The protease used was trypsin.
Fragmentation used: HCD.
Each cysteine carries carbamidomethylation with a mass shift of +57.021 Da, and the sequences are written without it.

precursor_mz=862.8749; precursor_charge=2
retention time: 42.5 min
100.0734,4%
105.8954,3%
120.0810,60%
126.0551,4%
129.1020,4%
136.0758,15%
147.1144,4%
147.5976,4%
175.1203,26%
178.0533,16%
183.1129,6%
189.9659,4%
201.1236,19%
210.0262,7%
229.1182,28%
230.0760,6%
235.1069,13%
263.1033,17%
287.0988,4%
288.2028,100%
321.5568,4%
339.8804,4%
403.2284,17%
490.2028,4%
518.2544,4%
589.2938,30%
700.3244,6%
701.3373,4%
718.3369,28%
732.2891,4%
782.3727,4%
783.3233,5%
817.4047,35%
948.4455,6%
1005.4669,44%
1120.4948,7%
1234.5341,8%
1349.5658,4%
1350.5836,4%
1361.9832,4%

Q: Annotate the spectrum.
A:
m/z 175.1203: y1
m/z 288.2028: y2
m/z 403.2284: y3
m/z 518.2544: y4
m/z 589.2938: y5
m/z 718.3369: y6
m/z 817.4047: y7
m/z 948.4455: y8
m/z 1005.4669: y9
m/z 1120.4948: y10
m/z 1234.5341: y11
m/z 1349.5658: y12
m/z 229.1182: b2
m/z 700.3244: y6-H2O
m/z 201.1236: a2
m/z 230.0760: DN internal
m/z 235.1069: DF-CO internal
m/z 263.1033: DF internal
m/z 287.0988: NDG internal
m/z 120.0810: Imm-F

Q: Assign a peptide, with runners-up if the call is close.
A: LDFDNDGMVEADDLR (secure)

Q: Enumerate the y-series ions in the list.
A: y1, y2, y3, y4, y5, y6, y7, y8, y9, y10, y11 and y12.

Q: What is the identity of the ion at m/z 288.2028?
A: The peak at m/z 288.2028 comes from y2, that is, the last 2 residues (LR), charge 1+.